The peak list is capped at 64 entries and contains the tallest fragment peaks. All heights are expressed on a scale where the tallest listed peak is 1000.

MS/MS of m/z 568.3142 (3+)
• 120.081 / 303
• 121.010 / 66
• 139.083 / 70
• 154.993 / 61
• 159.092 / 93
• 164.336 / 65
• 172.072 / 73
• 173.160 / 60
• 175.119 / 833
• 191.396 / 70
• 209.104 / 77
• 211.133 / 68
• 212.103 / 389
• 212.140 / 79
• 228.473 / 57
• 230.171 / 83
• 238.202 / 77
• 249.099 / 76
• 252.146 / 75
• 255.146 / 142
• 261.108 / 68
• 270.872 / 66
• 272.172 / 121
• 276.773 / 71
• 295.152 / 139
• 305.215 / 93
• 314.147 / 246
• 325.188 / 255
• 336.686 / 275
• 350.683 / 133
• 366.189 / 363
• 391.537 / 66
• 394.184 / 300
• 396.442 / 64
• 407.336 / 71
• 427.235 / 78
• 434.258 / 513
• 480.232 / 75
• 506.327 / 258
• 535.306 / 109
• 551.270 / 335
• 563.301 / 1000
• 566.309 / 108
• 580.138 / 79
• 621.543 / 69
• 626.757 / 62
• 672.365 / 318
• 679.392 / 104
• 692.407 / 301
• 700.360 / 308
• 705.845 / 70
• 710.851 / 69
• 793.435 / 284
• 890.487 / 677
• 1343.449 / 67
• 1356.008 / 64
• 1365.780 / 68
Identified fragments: y1 +R = 175.12; y2 +P = 272.17; y4 +FF = 566.31; y5 +L = 679.39; y6 +N = 793.44; y7 +P = 890.49; b1 +[+304.2071]-E = 434.26; b2 +E = 563.30; b3 +H = 700.36; b3^2 = 350.68; y2-NH3 = 255.15; a2 = 535.31; a3 = 672.37; internal PN = 212.10; internal LPN = 325.19; imm. F = 120.08; tag ion = 305.22
First choice: [+304.2071]-EEHLPNLFFPR 99%
Elemental formula: C74[13C]7H120N18[15N]2O20
Intensity explained: 56%
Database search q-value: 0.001
Protein: Olfactomedin-like protein 1 (Olfml1, Q66H86)
Protein's organism: Rattus norvegicus
Residues the ladder does not order: none

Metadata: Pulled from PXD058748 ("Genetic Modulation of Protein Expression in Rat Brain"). This one is from Rattus norvegicus. The sample: material: whole brain. The enzyme used for digestion was trypsin. The measurements used Orbitrap Fusion as the mass spectrometer and HCD for fragmentation.